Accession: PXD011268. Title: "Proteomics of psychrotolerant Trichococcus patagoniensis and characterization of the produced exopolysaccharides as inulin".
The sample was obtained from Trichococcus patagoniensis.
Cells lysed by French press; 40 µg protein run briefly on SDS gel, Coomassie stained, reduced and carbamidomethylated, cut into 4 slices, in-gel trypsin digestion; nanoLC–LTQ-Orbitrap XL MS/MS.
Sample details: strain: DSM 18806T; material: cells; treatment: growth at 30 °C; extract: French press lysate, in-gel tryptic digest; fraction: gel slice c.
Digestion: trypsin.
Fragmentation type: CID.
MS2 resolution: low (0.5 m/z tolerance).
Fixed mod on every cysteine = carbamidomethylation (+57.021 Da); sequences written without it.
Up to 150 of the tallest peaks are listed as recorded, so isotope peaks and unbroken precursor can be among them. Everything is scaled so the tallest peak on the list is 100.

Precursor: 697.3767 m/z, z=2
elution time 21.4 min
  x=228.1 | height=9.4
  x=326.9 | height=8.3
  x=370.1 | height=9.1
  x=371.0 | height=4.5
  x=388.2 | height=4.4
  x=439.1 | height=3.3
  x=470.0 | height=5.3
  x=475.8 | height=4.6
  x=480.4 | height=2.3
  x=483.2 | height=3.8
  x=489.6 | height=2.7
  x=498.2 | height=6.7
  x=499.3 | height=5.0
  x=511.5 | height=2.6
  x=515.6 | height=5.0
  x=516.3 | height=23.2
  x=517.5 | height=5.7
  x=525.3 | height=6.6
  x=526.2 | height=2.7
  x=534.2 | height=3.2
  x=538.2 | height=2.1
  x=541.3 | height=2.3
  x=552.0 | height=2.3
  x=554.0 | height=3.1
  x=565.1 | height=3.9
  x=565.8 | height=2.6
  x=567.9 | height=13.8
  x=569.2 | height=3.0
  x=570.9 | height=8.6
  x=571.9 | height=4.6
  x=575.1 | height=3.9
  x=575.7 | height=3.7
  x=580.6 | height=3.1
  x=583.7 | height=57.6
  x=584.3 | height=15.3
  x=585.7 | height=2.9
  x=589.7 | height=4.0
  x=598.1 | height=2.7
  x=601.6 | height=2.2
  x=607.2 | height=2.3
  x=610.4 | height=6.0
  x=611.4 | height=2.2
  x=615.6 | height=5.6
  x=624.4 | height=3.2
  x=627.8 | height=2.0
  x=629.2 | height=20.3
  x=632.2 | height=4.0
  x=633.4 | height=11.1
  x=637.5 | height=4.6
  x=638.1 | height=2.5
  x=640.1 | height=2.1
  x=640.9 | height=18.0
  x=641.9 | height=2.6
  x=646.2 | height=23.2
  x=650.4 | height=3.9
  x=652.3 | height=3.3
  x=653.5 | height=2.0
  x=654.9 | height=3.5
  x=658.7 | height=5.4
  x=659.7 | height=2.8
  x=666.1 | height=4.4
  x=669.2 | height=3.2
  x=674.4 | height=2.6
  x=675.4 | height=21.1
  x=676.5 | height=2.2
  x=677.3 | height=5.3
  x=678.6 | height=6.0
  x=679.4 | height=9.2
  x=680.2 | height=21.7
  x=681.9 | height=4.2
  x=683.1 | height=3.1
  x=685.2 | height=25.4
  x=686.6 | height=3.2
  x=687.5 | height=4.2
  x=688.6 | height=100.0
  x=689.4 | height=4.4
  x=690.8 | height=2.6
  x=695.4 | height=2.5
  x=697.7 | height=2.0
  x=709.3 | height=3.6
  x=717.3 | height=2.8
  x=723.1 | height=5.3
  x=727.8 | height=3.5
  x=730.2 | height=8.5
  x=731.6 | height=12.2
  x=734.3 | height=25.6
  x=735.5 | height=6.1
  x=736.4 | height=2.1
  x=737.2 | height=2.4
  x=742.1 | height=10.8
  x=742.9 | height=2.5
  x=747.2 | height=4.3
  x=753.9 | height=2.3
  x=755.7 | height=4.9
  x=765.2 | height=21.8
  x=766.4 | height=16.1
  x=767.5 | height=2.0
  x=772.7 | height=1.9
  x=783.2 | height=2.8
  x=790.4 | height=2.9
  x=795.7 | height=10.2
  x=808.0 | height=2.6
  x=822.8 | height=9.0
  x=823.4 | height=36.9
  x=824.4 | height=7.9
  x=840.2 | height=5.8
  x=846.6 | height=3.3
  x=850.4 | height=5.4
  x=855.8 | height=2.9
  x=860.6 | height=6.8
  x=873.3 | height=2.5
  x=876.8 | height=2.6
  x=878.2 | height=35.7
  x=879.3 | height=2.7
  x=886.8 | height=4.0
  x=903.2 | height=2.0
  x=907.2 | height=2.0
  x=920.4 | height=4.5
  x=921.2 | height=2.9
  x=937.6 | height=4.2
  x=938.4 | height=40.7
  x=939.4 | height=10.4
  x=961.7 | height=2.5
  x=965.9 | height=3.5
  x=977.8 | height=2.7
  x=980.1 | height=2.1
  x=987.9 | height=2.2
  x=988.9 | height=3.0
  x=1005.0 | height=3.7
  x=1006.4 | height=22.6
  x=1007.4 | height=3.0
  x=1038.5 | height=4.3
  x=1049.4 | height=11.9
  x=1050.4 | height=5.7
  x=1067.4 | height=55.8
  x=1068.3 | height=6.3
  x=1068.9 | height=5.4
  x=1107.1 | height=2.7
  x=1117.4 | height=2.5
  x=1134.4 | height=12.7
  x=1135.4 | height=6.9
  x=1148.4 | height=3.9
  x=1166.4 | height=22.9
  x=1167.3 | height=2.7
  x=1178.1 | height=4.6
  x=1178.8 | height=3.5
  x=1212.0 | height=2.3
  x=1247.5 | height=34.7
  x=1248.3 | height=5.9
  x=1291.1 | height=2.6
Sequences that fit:
- LNVEDGHIQQLK [very strong, 99%]
Mods: none
Monoisotopic mass: 1392.7361 Da
Precursor mass error: +1.9 ppm
Share of listed intensity explained: 52%
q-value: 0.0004
Protein match: lipoate--protein ligase (C8U37_10170, A0A2T5IQX7)
Residues: 270-281
Protein's organism: Trichococcus patagoniensis
Residues whose order the peaks leave open: G6-H7
Explained peaks: 388.2 y3 | 516.3 y4 | 629.2 y5 | 823.4 y7 | 938.4 y8 | 1067.4 y9 | 1166.4 y10 | 583.7 y10^2 | 640.9 y11^2 | 228.1 b2 | 326.9 b3 | 570.9 b5 | 765.2 b7 | 878.2 b8 | 1006.4 b9 | 1134.4 b10 | 567.9 b10^2 | 1247.5 b11 | 370.1 y3-H2O | 920.4 y8-H2O | 1049.4 y9-H2O | 439.1 b4-NH3 | 747.2 b7-H2O | 1117.4 b10-NH3 | 688.6 precursor-H2O^2 | 824.4 y7 M+1 | 879.3 b8 M+1 | 921.2 y8-H2O M+1 | 939.4 y8 M+1 | 1007.4 b9 M+1 | 1068.3 y9 M+1 | 1135.4 b10 M+1 | 1167.3 y10 M+1